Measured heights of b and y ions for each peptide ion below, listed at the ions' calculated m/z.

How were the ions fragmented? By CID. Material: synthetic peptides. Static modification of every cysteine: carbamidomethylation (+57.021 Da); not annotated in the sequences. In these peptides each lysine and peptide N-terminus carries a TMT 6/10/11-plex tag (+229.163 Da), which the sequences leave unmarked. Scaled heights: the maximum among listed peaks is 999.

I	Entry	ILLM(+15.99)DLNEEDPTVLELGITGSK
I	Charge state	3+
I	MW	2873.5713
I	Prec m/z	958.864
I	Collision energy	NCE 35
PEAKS
343.254   19 "b1"
376.276   388 "y1"
456.338   19 "b2"
463.308   315 "y2"
520.329   999 "y3"
621.377   555 "y4"
623.384   37 "y10++"
716.458   92 "b4"
722.435   37 "y12++"
734.461   203 "y5"
779.948   19 "y13++"
791.482   481 "y6"
831.485   37 "b5"
904.567   130 "y7"
908.991   37 "y15++"
944.569   111 "b6"
1033.609   130 "y8"
1058.612   55 "b7"
1146.693   130 "y9"
1187.654   55 "b8"
1245.762   19 "y10"
1316.697   167 "b9"
1431.724   259 "b10"
1629.824   37 "b12"
1728.893   222 "b13"
1841.977   37 "b14"

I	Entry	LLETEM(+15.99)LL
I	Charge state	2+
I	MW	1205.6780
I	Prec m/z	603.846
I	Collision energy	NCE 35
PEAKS
245.186   128 "y2"
343.254   51 "b1"
392.221   77 "y3"
456.338   179 "b2"
521.264   51 "y4"
585.381   256 "b3"
622.312   77 "y5"
686.429   51 "b4"
751.354   26 "y6"
815.471   179 "b5"
962.507   999 "b6"
1075.591   103 "b7"

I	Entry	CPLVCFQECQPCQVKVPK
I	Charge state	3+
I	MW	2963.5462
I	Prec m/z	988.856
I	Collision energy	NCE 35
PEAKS
376.276   160 "y1"
390.201   260 "b1"
465.331   60 "y4++"
473.328   779 "y2"
487.254   40 "b2"
514.865   40 "y5++"
572.397   200 "y3"
578.895   30 "y6++"
600.338   230 "b3"
658.910   40 "y7++"
699.406   420 "b4"
707.436   839 "y8++"
771.466   80 "y9++"
851.481   270 "y10++"
859.437   360 "b5"
916.002   240 "y11++"
929.655   390 "y4"
1006.505   110 "b6"
1028.723   130 "y5"
1053.566   140 "y13++"
1133.581   430 "y14++"
1134.564   220 "b7"
1156.782   40 "y6"
1183.115   180 "y15++"
1197.086   779 "b15++"
1239.657   40 "y16++"
1246.620   999 "b16++"
1263.606   190 "b8"
1288.184   889 "y17++"
1295.146   20 "b17++"
1316.812   60 "y7"
1413.865   350 "y8"
1423.637   90 "b9"
1541.924   20 "y9"
1551.696   270 "b10"
1701.954   30 "y10"
1808.779   10 "b12"
1830.997   20 "y11"
1936.838   20 "b13"

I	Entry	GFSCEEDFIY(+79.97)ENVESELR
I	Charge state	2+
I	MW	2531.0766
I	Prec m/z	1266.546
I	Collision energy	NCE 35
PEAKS
417.246   10 "y3"
434.260   30 "b2"
504.278   40 "y4"
521.292   20 "b3"
633.320   40 "y5"
681.323   10 "b4"
732.389   50 "y6"
810.365   90 "b5"
846.432   80 "y7"
861.867   30 "y13++"
939.408   100 "b6"
975.474   80 "y8"
1006.403   40 "y15++"
1049.919   30 "y16++"
1054.435   410 "b7"
1123.453   50 "y17++"
1201.503   160 "b8"
1218.504   999 "y9"
1314.587   90 "b9"
1331.588   40 "y10"
1478.656   240 "y11"
1557.617   50 "b10"
1593.683   70 "y12"
1686.660   40 "b11"
1722.726   30 "y13"
1800.703   20 "b12"
1899.771   30 "b13"

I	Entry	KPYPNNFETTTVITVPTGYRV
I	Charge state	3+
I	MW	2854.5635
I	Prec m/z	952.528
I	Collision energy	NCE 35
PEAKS
294.218   13 "b1++"
424.276   51 "b3++"
437.251   13 "y3"
472.802   26 "b4++"
494.272   26 "y4"
529.824   64 "b5++"
586.845   179 "b6++"
587.428   423 "b1"
595.320   26 "y5"
603.348   26 "y11++"
653.872   26 "y12++"
660.379   205 "b7++"
684.481   26 "b2"
692.373   999 "y6"
704.396   13 "y13++"
724.901   577 "b8++"
768.917   38 "y14++"
775.424   397 "b9++"
791.441   295 "y7"
825.948   371 "b10++"
842.451   77 "y15++"
847.544   179 "b3"
876.472   602 "b11++"
892.489   704 "y8"
899.473   371 "y16++"
926.006   410 "b12++"
944.597   13 "b4"
982.548   461 "b13++"
1005.573   948 "y9"
1033.072   269 "b14++"
1058.640   38 "b5"
1082.606   102 "b15++"
1086.552   38 "y19++"
1104.641   333 "y10"
1131.133   26 "b16++"
1135.079   51 "y20++"
1172.683   51 "b6"
1181.657   13 "b17++"
1205.689   243 "y11"
1210.167   26 "b18++"
1291.699   26 "b19++"
1306.737   141 "y12"
1319.751   51 "b7"
1407.784   128 "y13"
1448.794   38 "b8"
1536.827   64 "y14"
1549.842   26 "b9"
1650.889   13 "b10"
1683.895   26 "y15"